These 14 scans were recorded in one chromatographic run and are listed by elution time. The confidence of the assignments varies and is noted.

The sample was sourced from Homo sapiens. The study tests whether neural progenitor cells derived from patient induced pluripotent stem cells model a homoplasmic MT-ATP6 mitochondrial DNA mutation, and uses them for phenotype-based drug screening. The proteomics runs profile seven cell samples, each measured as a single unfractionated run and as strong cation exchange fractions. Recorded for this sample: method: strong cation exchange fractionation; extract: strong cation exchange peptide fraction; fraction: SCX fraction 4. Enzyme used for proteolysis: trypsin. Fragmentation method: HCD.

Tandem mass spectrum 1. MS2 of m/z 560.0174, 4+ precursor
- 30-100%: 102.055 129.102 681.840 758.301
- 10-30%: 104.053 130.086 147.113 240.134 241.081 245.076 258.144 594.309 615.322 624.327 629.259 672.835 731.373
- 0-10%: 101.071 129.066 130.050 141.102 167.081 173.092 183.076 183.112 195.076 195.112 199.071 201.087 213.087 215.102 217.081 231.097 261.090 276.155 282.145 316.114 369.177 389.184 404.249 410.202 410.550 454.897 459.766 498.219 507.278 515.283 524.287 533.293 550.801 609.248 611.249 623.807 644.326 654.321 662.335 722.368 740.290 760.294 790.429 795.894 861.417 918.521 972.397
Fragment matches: 147.11 is y1 +K | 276.16 is y2 +E | 404.25 is y3 +K | 533.29 is y4 +E | 662.34 is y5 +E | 790.43 is y6 +K | 918.52 is y7 +K | 459.77 is y7(2+) | 524.29 is y8(2+) +E | 624.33 is y10(2+) +EA | 681.84 is y11(2+) +D | 454.90 is y11(3+) | 731.37 is y12(2+) +V | 795.89 is y13(2+) +E | 861.42 is y14(2+) +M | 129.10 is y1-H2O | 130.09 is y1-NH3 | 258.14 is y2-H2O | 515.28 is y4-H2O | 644.33 is y5-H2O | 550.80 is y9-H2O(2+) | 615.32 is y10-H2O(2+) | 672.84 is y11-H2O(2+) | 722.37 is y12-H2O(2+) | 241.08 is b2-H2O | 498.22 is b4-H2O | 629.26 is b5-H2O | 758.30 is b6-H2O | 972.40 is b8-H2O | 102.06 is a1 | 231.10 is a2 | 173.09 is internal EA-CO | 183.08 is internal EA-H2O | 201.09 is internal EA | 215.10 is internal VD | 217.08 is internal DE-CO | 245.08 is internal DE | 261.09 is internal ME | 316.11 is internal DEA | 389.18 is internal EKM | 104.05 is imm M
Candidates, best first:
1. EEEKMEVDEAEKKEEKEK, probability 0.99
Monoisotopic mass: 2236.0417 Da | Matched intensity: 78% | Source protein: 26S proteasome non-ATPase regulatory subunit 1 (PSMD1, Q99460) | Taxon: Homo sapiens | Order not fixed by the main ion series: E1-K4, E9-A10

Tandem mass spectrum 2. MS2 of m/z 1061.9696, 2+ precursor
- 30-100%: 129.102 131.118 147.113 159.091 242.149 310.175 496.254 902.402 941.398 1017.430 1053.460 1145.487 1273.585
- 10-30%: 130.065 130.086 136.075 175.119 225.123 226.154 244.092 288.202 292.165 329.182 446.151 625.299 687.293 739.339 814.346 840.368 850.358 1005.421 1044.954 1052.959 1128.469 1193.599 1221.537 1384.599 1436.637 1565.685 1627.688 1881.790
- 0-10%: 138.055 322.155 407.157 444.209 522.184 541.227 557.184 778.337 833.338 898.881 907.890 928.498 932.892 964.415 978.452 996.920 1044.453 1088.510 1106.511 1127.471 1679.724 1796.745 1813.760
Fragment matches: 147.11 is y1 +K | 310.18 is y2 +Y | 496.25 is y3 +W | 625.30 is y4 +E | 739.34 is y5 +N | 902.40 is y6 +Y | 1017.43 is y7 +D | 1145.49 is y8 +Q | 1273.59 is y9 +K | 1436.64 is y10 +Y | 1565.69 is y11 +E | 1679.72 is y12 +N | 840.37 is y12(2+) | 1881.79 is y14 +SD | 941.40 is y14(2+) | 1005.42 is y15(2+) +Q | 242.15 is b2 +IQ | 329.18 is b3 +S | 444.21 is b4 +D | 687.29 is b6 +NE | 850.36 is b7 +Y | 978.45 is b8 +K | 1106.51 is b9 +Q | 1221.54 is b10 +D | 1384.60 is b11 +Y | 1627.69 is b13 +NE | 814.35 is b13(2+) | 1813.76 is b14 +W | 129.10 is y1-H2O | 130.09 is y1-NH3 | 292.17 is y2-H2O | 1127.47 is y8-H2O | 1128.47 is y8-NH3 | 932.89 is y14-NH3(2+) | 996.92 is y15-NH3(2+) | 225.12 is b2-NH3 | 541.23 is b5-NH3 | 1796.75 is b14-NH3 | 1052.96 is prec-H2O(2+) | 1053.46 is prec-NH3(2+) | 244.09 is internal NE | 407.16 is internal NEY | 446.15 is internal SDNE | 522.18 is internal DNEY | 136.08 is imm Y | 159.09 is imm W
Candidates, best first:
1. IQSDNEYKQDYNEWYK, probability 0.99
Monoisotopic mass: 2121.9280 Da | Matched intensity: 85% | Source protein: Nebulin (NEB, P20929) | Taxon: Homo sapiens | Order not fixed by the main ion series: none

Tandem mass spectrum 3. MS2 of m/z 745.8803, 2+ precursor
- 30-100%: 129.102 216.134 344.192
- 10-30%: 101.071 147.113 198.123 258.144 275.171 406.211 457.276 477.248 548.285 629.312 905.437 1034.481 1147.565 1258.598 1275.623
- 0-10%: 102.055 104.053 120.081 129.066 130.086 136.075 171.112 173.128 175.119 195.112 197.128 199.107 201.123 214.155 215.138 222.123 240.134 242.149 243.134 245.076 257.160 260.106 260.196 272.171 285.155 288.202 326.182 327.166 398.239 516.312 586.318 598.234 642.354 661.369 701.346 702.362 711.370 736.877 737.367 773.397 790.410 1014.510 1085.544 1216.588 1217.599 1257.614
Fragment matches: 147.11 is y1 +K | 275.17 is y2 +Q | 406.21 is y3 +M | 477.25 is y4 +A | 548.29 is y5 +A | 661.37 is y6 +L | 790.41 is y7 +E | 905.44 is y8 +D | 1034.48 is y9 +E | 1147.57 is y10 +L | 1275.62 is y11 +Q | 702.36 is y12(2+) +K | 216.13 is b2 +SK | 344.19 is b3 +Q | 457.28 is b4 +L | 586.32 is b5 +E | 701.35 is b6 +D | 1014.51 is b9 +ELA | 1085.54 is b10 +A | 1216.59 is b11 +M | 129.10 is y1-H2O | 130.09 is y1-NH3 | 257.16 is y2-H2O | 258.14 is y2-NH3 | 1257.61 is y11-H2O | 1258.60 is y11-NH3 | 629.31 is y11-H2O(2+) | 198.12 is b2-H2O | 199.11 is b2-NH3 | 326.18 is b3-H2O | 327.17 is b3-NH3 | 736.88 is prec-H2O(2+) | 737.37 is prec-NH3(2+) | 214.16 is internal QL-CO | 215.14 is internal LE-CO | 242.15 is internal QL | 243.13 is internal LE | 245.08 is internal ED | 260.11 is internal MQ | 101.07 is imm Q | 102.06 is imm E | 104.05 is imm M | 1217.60 is b11 isotope
Candidates, best first:
1. SKQLEDELAAMQK, probability 0.99
Monoisotopic mass: 1489.7446 Da | Matched intensity: 86% | Source protein: Tropomyosin alpha-3 chain (TPM3, P06753) | Taxon: Homo sapiens | Order not fixed by the main ion series: none

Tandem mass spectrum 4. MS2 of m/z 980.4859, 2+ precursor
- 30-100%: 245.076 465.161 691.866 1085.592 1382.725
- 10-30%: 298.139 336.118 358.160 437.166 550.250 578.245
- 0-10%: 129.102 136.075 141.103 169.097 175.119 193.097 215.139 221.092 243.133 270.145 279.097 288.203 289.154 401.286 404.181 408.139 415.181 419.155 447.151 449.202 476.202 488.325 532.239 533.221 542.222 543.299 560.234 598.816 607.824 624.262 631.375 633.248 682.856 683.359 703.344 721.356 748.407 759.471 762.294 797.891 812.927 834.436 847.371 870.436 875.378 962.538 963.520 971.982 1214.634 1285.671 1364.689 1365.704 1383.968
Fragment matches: 175.12 is y1 +R | 288.20 is y2 +L | 401.29 is y3 +I | 631.38 is y5 +TE | 759.47 is y6 +K | 1085.59 is y9 +PND | 543.30 is y9(2+) | 1214.63 is y10 +E | 607.82 is y10(2+) | 1285.67 is y11 +A | 1382.73 is y12 +P | 691.87 is y12(2+) | 748.41 is y13(2+) +I | 812.93 is y14(2+) +E | 870.44 is y15(2+) +D | 221.09 is b2 +GY | 336.12 is b3 +D | 465.16 is b4 +E | 578.25 is b5 +I | 875.38 is b8 +PAE | 598.82 is y10-H2O(2+) | 1365.70 is y12-NH3 | 682.86 is y12-H2O(2+) | 683.36 is y12-NH3(2+) | 447.15 is b4-H2O | 560.23 is b5-H2O | 193.10 is a2 | 437.17 is a4 | 550.25 is a5 | 141.10 is internal PA-CO | 169.10 is internal PA | 215.14 is internal EI-CO | 243.13 is internal EI | 245.08 is internal DE | 279.10 is internal YD | 298.14 is internal PAE | 358.16 is internal DEI | 408.14 is internal YDE | 624.26 is internal PAEPND | 136.08 is imm Y
Candidates, best first:
1. GYDEIPAEPNDKTEILR, probability 0.99
Monoisotopic mass: 1958.9585 Da | Matched intensity: 89% | Source protein: Titin (TTN, Q8WZ42) | Taxon: Homo sapiens | Order not fixed by the main ion series: G1-Y2, P9-D11, T13-E14

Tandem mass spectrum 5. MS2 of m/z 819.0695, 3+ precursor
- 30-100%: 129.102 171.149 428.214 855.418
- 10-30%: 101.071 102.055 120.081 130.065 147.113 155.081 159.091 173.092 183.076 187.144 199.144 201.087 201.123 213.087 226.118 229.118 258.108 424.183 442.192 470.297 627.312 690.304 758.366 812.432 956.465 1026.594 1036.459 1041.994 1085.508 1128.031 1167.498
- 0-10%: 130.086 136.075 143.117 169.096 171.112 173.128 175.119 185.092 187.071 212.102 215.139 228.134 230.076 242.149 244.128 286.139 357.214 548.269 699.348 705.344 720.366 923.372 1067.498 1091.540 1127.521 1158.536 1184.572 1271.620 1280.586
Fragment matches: 147.11 is y1 +K | 758.37 is y7 | 855.42 is y8 +P | 428.21 is y8(2+) | 956.47 is y9 +T | 1085.51 is y10 +E | 1184.57 is y11 +V | 201.09 is b2 +EA | 258.11 is b3 +G | 1158.54 is b11 | 1271.62 is b12 +L | 129.10 is y1-H2O | 130.09 is y1-NH3 | 201.12 is y2-NH3 | 1067.50 is y10-H2O | 183.08 is b2-H2O | 442.19 is b5-H2O | 627.31 is b12-H2O(2+) | 102.06 is a1 | 173.09 is a2 | 155.08 is internal PG | 169.10 is internal PA | 187.07 is internal GE | 187.14 is internal TL-CO | 215.14 is internal TL | 229.12 is internal VE | 244.13 is internal KD | 699.35 is internal PAKDWT | 101.07 is imm Q | 159.09 is imm W
Candidates, best first:
1. EAGTTPAKDWTLVETPPGEEQAK, probability 0.90
Monoisotopic mass: 2454.1914 Da | Matched intensity: 58% | Source protein: Myosin-binding protein C, slow-type (MYBPC1, Q00872) | Taxon: Homo sapiens | Order not fixed by the main ion series: E1-A2, T4-T11, P17-A22

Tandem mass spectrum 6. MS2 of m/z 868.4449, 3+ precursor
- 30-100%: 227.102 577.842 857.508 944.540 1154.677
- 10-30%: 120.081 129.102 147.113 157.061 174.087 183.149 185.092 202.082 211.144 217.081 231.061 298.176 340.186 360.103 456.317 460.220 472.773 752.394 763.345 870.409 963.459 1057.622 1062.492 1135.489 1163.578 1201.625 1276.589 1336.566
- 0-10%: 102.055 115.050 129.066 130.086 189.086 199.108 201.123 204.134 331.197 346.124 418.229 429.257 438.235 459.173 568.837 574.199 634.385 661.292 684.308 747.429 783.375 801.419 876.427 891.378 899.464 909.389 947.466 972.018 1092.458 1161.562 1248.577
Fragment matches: 147.11 is y1 +K | 857.51 is y8 | 429.26 is y8(2+) | 944.54 is y9 +S | 472.77 is y9(2+) | 1057.62 is y10 +L | 1154.68 is y11 +P | 577.84 is y11(2+) | 634.39 is y12(2+) +I | 747.43 is y14(2+) +PE | 972.02 is y19(2+) | 1201.63 is y23(2+) | 801.42 is y23(3+) | 202.08 is b2 +NS | 661.29 is b6 | 1336.57 is b13 | 129.10 is y1-H2O | 130.09 is y1-NH3 | 568.84 is y11-H2O(2+) | 1092.46 is b11-H2O | 174.09 is a2 | 183.15 is internal IP-CO | 185.09 is internal SP | 189.09 is internal ST | 199.11 is internal PE-CO | 201.12 is internal LS | 211.14 is internal IP | 227.10 is internal PE | 298.18 is internal PLS | 340.19 is internal PEI | 460.22 is internal PSFQ | 102.06 is imm E | 120.08 is imm F
Candidates, best first:
1. NSPSFQSTSSSPEIPLSPEATLAKK, probability 0.90
Monoisotopic mass: 2602.3126 Da | Matched intensity: 66% | Source protein: Nascent polypeptide-associated complex subunit alpha, muscle-specific form (NACA, E9PAV3) | Taxon: Homo sapiens | Order not fixed by the main ion series: N1-S2, P3-Q6, S7-S11, P12-E13, P18-K24

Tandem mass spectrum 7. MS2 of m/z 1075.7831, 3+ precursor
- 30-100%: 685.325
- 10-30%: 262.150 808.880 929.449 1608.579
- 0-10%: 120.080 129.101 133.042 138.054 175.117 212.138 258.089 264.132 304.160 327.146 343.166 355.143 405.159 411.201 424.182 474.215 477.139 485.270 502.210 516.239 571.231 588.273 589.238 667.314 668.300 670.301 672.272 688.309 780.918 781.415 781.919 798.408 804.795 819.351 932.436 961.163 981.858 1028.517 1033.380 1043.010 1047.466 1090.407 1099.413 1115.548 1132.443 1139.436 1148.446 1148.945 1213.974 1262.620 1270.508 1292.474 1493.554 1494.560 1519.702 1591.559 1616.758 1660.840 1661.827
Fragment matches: 175.12 is y1 +R | 262.15 is y2 +S | 588.27 is y5 +PND | 685.33 is y6 +P | 343.17 is y6(2+) | 798.41 is y7 +I | 929.45 is y8 +M | 1028.52 is y9 +V | 1115.55 is y10 +S | 1262.62 is y11 +F | 1519.70 is y13 +PC(+57.02) | 1616.76 is y14 +P | 808.88 is y14(2+) | 672.27 is b6 | 1033.38 is b9 +C(+57.02)SN | 1132.44 is b10 +V | 1292.47 is b11 +C(+57.02) | 1493.55 is b13 +SN | 1608.58 is b14 +D | 804.80 is b14(2+) | 981.86 is b17(2+) +PPC(+57.02) | 1148.45 is b20(2+) +FSV | 1213.97 is b21(2+) +M | 1270.51 is b22(2+) +I | 667.31 is y6-H2O | 668.30 is y6-NH3 | 1591.56 is b14-NH3 | 1090.41 is b19-NH3(2+) | 1139.44 is b20-H2O(2+) | 258.09 is internal PC(+57.02) | 355.14 is internal PPC(+57.02) | 405.16 is internal PC(+57.02)F | 424.18 is internal NDPP | 477.14 is internal C(+57.02)SND | 502.21 is internal PPC(+57.02)F | 688.31 is internal PPC(+57.02)FSV | 120.08 is imm F | 133.04 is imm C(cam) | 1148.95 is b20(2+) isotope | 1494.56 is b13 isotope
Candidates, best first:
1. FSDGQHC(+57.02)SNVC(+57.02)SNDPPC(+57.02)FSVMIPPNDSR picked at isotope +1, probability 0.90
Monoisotopic mass: 3223.3216 Da | Matched intensity: 82% | Source protein: Peroxidasin homolog (PXDN, Q92626) | Taxon: Homo sapiens | Order not fixed by the main ion series: F1-H6, C7-N9, S12-N13, P16-C17, P24-D26

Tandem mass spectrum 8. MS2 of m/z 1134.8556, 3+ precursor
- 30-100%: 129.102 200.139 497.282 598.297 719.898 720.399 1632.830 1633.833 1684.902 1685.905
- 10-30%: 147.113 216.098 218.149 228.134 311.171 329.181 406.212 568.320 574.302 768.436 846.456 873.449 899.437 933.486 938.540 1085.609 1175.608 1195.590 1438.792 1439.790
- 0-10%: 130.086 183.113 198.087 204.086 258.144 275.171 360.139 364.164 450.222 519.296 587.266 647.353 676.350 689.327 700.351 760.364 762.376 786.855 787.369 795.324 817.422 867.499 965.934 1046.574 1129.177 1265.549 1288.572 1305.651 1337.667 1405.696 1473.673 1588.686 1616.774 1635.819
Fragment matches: 147.11 is y1 +K | 275.17 is y2 +Q | 406.21 is y3 +M | 519.30 is y4 +L | 647.35 is y5 +Q | 762.38 is y6 +D | 899.44 is y7 +H | 450.22 is y7(2+) | 1195.59 is y10 +PAQ | 598.30 is y10(2+) | 786.86 is y13(2+) +DFD | 1265.55 is y22(2+) | 760.36 is b7 | 873.45 is b8 +L | 1473.67 is b14 | 129.10 is y1-H2O | 130.09 is y1-NH3 | 258.14 is y2-NH3 | 1129.18 is prec-NH3(3+)
Candidates, best first:
1. KVTGNEMLGLEEGDLEDDFDPAQHDQLMQK, probability 0.90
Monoisotopic mass: 3401.5392 Da | Matched intensity: 24% | Source protein: Protein KRI1 homolog (KRI1, Q8N9T8) | Taxon: Homo sapiens | Order not fixed by the main ion series: K1-M7, G9-D14, L15-D17, D18-D20, P21-Q23

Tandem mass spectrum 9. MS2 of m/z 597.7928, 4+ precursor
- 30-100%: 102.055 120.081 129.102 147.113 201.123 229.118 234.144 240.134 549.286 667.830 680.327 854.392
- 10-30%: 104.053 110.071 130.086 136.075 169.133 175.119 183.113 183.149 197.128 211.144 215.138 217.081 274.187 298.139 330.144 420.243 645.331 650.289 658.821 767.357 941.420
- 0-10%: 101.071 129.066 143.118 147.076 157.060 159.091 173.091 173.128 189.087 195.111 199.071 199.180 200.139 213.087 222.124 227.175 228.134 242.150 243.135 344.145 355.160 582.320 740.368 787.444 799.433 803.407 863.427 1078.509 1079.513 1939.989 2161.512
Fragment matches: 147.11 is y1 +K | 234.14 is y2 +S | 420.24 is y4 +SV | 549.29 is y5 +E | 680.33 is y6 +M | 767.36 is y7 +S | 854.39 is y8 +S | 941.42 is y9 +S | 173.09 is b3(2+) +EKS | 667.83 is b11(2+) | 129.10 is y1-H2O | 130.09 is y1-NH3 | 240.13 is b2-H2O | 658.82 is b11-H2O(2+) | 102.06 is a1 | 173.13 is internal LS-CO | 183.11 is internal LS-H2O | 189.09 is internal SE-CO | 199.07 is internal SE-H2O | 201.12 is internal LS | 215.14 is internal LE-CO | 217.08 is internal SE | 229.12 is internal ID | 243.14 is internal LE | 344.15 is internal IDD | 104.05 is imm M | 120.08 is imm F
Candidates, best first:
1. EKSEFKLEIDDLSSSMESVSK, probability 0.99
Monoisotopic mass: 2387.1414 Da | Matched intensity: 67% | Source protein: Myosin-3 (MYH3, P11055) | Taxon: Homo sapiens | Order not fixed by the main ion series: E1-S3, E4-D11, S18-V19

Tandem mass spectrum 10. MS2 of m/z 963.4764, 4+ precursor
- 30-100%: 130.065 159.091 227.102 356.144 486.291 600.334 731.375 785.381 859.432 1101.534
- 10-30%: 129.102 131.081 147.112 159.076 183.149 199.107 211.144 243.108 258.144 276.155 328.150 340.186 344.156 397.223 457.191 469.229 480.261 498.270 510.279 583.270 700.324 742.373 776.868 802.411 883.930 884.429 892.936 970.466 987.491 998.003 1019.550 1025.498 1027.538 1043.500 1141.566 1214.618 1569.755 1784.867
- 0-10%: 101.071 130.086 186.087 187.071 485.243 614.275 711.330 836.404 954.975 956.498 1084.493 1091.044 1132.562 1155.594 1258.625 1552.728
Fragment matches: 147.11 is y1 +K | 276.16 is y2 +E | 486.29 is y4 +PL | 600.33 is y5 +N | 731.38 is y6 +M | 802.41 is y7 +A | 859.43 is y8 +G | 987.49 is y9 +Q | 1101.53 is y10 +N | 1214.62 is y11 +I | 1569.76 is y14 +PEE | 785.38 is y14(2+) | 159.08 is b2 +SA | 344.16 is b4 +GQ | 700.32 is b7 +ENL | 1043.50 is b10 +ETL | 1258.63 is b12 +KS | 1784.87 is b17 | 892.94 is b17(2+) | 998.00 is b19(2+) +PL | 1091.04 is b20(2+) +W | 1141.57 is b21(2+) +T | 129.10 is y1-H2O | 130.09 is y1-NH3 | 258.14 is y2-H2O | 970.47 is y9-NH3 | 485.24 is y9-H2O(2+) | 1552.73 is y14-NH3 | 776.87 is y14-NH3(2+) | 883.93 is b17-H2O(2+) | 884.43 is b17-NH3(2+) | 1132.56 is b21-H2O(2+) | 131.08 is a2 | 183.15 is internal PL-CO | 186.09 is internal GQ | 199.11 is internal TP | 211.14 is internal PL | 227.10 is internal PE | 243.11 is internal NQ | 328.15 is internal PET | 340.19 is internal PLE | 356.14 is internal PEE | 397.22 is internal PLW | 457.19 is internal TPEE | 469.23 is internal PEEI | 498.27 is internal PLWT | 583.27 is internal PEEIN | 711.33 is internal PEEINQ | 101.07 is imm Q | 159.09 is imm W
Candidates, best first:
1. SAGQENLETLKSPETQAPLWTPEEINQGAMNPLEK, probability 0.99
Monoisotopic mass: 3849.8731 Da | Matched intensity: 85% | Source protein: Nestin (NES, P48681) | Taxon: Homo sapiens | Order not fixed by the main ion series: S1-A2, G3-Q4, E5-L7, E8-L10, K11-S12, P13-A17, P18-L19, P22-E24, P32-L33

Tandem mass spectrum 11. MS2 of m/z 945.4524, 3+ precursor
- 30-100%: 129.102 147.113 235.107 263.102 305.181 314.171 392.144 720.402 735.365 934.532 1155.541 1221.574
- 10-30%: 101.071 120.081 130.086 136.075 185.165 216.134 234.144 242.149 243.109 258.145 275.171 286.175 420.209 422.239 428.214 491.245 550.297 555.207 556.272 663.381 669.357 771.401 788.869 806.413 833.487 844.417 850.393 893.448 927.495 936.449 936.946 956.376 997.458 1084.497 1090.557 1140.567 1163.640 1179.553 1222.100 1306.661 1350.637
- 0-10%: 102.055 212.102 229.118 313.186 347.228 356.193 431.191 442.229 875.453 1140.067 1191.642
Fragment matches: 147.11 is y1 +K | 275.17 is y2 +Q | 422.24 is y3 +F | 550.30 is y4 +Q | 663.38 is y5 +L | 720.40 is y6 +G | 833.49 is y7 +L | 934.53 is y8 +T | 1191.64 is y10 +EQ | 1306.66 is y11 +D | 875.45 is y15(2+) | 1140.07 is y19(2+) | 263.10 is b2 +DF | 392.14 is b3 +E | 555.21 is b4 +Y | 956.38 is b7 +C(+57.02)QL | 129.10 is y1-H2O | 130.09 is y1-NH3 | 258.15 is y2-NH3 | 235.11 is a2 | 216.13 is internal SK | 229.12 is internal VE | 242.15 is internal QL | 101.07 is imm Q | 102.06 is imm E | 120.08 is imm F | 136.08 is imm Y | 1140.57 is y19(2+) isotope
Candidates, best first:
1. DFEYC(+57.02)QLQSKVEDEQTLGLQFQK picked at isotope +1, probability 0.90
Monoisotopic mass: 2832.3276 Da | Matched intensity: 50% | Source protein: Myosin-3 (MYH3, P11055) | Taxon: Homo sapiens | Order not fixed by the main ion series: D1-F2, C5-L7, S9-E12, E14-Q15

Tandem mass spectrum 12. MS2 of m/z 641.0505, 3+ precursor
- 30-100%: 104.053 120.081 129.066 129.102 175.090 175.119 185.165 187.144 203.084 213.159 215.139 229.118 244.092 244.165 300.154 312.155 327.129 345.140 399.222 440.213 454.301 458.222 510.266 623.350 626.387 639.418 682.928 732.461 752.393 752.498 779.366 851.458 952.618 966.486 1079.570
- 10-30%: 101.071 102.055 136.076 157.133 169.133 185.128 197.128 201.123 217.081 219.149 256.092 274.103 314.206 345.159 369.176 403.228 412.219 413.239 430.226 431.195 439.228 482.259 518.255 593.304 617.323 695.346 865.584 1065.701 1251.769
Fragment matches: 244.17 is y2 +PK | 454.30 is y4 +PL | 639.42 is y6 +GK | 752.50 is y7 +L | 865.58 is y8 +I | 952.62 is y9 +S | 1065.70 is y10 +I | 1251.77 is y12 +N(+0.98)A | 626.39 is y12(2+) | 682.93 is y13(2+) +L | 732.46 is y14(2+) +V | 129.07 is b2 +AG | 244.09 is b3 +D | 345.14 is b4 +T | 458.22 is b5 +I | 129.10 is y1-H2O | 327.13 is b4-H2O | 440.21 is b5-H2O | 101.07 is a2 | 430.23 is a5 | 256.09 is internal GDT-H2O | 274.10 is internal GDT | 300.15 is internal LN(+0.98)A | 314.21 is internal TIV | 399.22 is internal VLN(+0.98)A | 413.24 is internal LN(+0.98)AI
Candidates, best first:
1. AGDTIVLN(+0.98)AISILGKPLPK, probability 0.99
Monoisotopic mass: 1920.1296 Da | Matched intensity: 43% | Source protein: Titin (TTN, Q8WZ42) | Taxon: Homo sapiens | Order not fixed by the main ion series: A1-G2, N8-A9, G14-K15, P16-L17, P18-K19

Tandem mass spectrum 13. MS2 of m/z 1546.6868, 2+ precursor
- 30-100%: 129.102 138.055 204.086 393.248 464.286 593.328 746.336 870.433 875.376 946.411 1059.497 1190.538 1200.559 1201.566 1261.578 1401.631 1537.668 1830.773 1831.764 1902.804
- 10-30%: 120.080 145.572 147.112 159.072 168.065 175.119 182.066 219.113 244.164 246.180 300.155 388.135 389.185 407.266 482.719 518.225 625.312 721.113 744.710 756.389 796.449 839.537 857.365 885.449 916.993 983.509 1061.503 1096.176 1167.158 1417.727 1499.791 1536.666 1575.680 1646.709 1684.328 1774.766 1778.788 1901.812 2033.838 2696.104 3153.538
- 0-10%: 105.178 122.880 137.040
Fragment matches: 147.11 is y1 +K | 246.18 is y2 +V | 393.25 is y3 +F | 464.29 is y4 +A | 593.33 is y5 +E | 756.39 is y6 +Y | 870.43 is y7 +N | 983.51 is y8 +I | 1200.56 is y10 +GC(+57.02) | 1646.71 is y14 | 1774.77 is y15 +Q | 1831.76 is y16 +G | 1902.80 is y17 +A | 2033.84 is y18 +M | 389.19 is b3 +MKE | 518.23 is b4 +E | 746.34 is b6 +EV | 875.38 is b7 +E | 946.41 is b8 +A | 1059.50 is b9 +L | 1190.54 is b10 +M | 1261.58 is b11 +A | 1575.68 is b14 +GQE | 129.10 is y1-H2O | 857.37 is b7-H2O | 1537.67 is prec-H2O(2+) | 219.11 is internal AF | 300.16 is internal VEA | 388.14 is internal EEE | 120.08 is imm F | 1201.57 is y10 isotope
Candidates, best first:
1. MKEEEVEALMAGQEDSN(+0.98)GC(+57.02)INYEAFVK, probability 0.75
2. MKEEEVEALMAGQEDSNGC(+57.02)INYEAFVK picked at isotope +1, probability 0.20
3. MKEEEVEALMAGQ(+0.98)EDSNGC(+57.02)INYEAFVK, probability 0.05
Source protein: Myosin light chain 1/3, skeletal muscle isoform (MYL1, P05976) | Taxon: Homo sapiens

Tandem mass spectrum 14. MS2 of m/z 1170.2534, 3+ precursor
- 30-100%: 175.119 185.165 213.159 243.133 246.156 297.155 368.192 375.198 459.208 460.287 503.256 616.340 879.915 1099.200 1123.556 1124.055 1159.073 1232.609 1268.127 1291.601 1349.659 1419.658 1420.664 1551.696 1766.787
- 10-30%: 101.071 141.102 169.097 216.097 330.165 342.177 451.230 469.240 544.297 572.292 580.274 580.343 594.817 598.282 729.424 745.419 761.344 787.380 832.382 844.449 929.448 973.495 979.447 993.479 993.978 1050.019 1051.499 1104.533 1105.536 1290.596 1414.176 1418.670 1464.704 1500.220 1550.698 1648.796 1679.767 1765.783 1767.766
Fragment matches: 175.12 is y1 +R | 460.29 is y4 +SVV | 745.42 is y7 +AVD | 594.82 is y11(2+) | 879.92 is y16(2+) | 929.45 is y17(2+) +V | 993.48 is y18(2+) +Q | 1050.02 is y19(2+) +I | 1123.56 is y20(2+) +F | 1159.07 is y21(2+) +A | 1232.61 is y22(2+) +F | 1268.13 is y23(2+) +A | 1349.66 is y24(2+) +Y | 1414.18 is y25(2+) +E | 1464.70 is y26(2+) +T | 1500.22 is y27(2+) +A | 1099.20 is y30(3+) +PAQ | 213.16 is b2 +VL | 580.34 is b6 | 973.50 is b9 +TEY | 185.17 is a2 | 297.16 is internal PAQ | 368.19 is internal PAQA | 469.24 is internal PAQAT | 598.28 is internal PAQATE | 101.07 is imm Q | 993.98 is y18(2+) isotope | 1124.06 is y20(2+) isotope
Candidates, best first:
1. VLPAQATEYAFAFIQVPQDDDARTDAVDSVVR picked at isotope +1, probability 0.90
Monoisotopic mass: 3506.7318 Da | Matched intensity: 53% | Source protein: Staphylococcal nuclease domain-containing protein 1 (SND1, Q7KZF4) | Taxon: Homo sapiens | Order not fixed by the main ion series: V1-L2, P3-Q5, P17-D21, A22-D25, A26-D28, S29-V31